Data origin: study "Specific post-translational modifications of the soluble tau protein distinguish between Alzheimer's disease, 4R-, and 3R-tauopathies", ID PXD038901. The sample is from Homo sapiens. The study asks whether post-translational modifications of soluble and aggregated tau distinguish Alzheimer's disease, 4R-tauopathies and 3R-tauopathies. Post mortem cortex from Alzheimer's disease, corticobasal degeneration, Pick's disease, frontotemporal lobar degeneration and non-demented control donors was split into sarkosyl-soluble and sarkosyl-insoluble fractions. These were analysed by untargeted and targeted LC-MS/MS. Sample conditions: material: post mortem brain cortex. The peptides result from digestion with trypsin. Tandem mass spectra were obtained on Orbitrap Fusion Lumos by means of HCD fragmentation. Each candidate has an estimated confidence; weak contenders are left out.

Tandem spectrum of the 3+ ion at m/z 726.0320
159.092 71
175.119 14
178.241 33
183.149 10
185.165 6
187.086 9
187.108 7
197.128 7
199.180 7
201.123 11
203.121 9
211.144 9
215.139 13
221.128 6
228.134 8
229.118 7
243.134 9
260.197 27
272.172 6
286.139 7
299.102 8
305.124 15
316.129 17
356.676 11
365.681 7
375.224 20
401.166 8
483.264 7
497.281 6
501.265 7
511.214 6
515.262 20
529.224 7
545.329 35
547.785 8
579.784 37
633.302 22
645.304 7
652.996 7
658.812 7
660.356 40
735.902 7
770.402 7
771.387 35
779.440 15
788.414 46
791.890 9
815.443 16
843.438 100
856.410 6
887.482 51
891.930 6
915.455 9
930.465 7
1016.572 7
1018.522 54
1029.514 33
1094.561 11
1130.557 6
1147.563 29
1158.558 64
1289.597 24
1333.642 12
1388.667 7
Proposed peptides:
#1 LREM[Oxidation]SPLWEMVQDGIDLK (confidence 99%)
PTMs: oxidation on M4; Molecular formula: C95H154N24O30S2; Precursor error: +1.7 ppm; Bond coverage: 11 of 17; Protein's organism: Homo sapiens; Precursor neutral mass: 2175.074 Da; Order not shown by the fragments: L1-S5, G14-I15, L17-K18
Peak annotations: 159.092 immonium W, 183.149 PL-CO internal, 201.123 ID-CO internal, 211.144 PL internal, 228.134 VQ internal, 229.118 ID internal, 260.197 y2, 286.139 DGI internal, 316.129 WE internal, 356.676 b6-H2O++, 365.681 b6++, 375.224 y3, 401.166 DGID internal, 515.262 b8++, 545.329 y5, 579.784 b9++, 633.302 b5, 645.304 b10++, 658.812 y11-NH3++, 660.356 y6, 770.402 y7-H2O, 771.387 y7-NH3, 779.440 b7-CH4SO, 788.414 y7, 815.443 a7, 843.438 b7, 887.482 y8, 1018.522 y9, 1029.514 b8, 1094.561 b9-CH4SO, 1130.557 a9, 1147.563 y10, 1158.558 b9, 1289.597 b10, 1333.642 y11, 1388.667 b11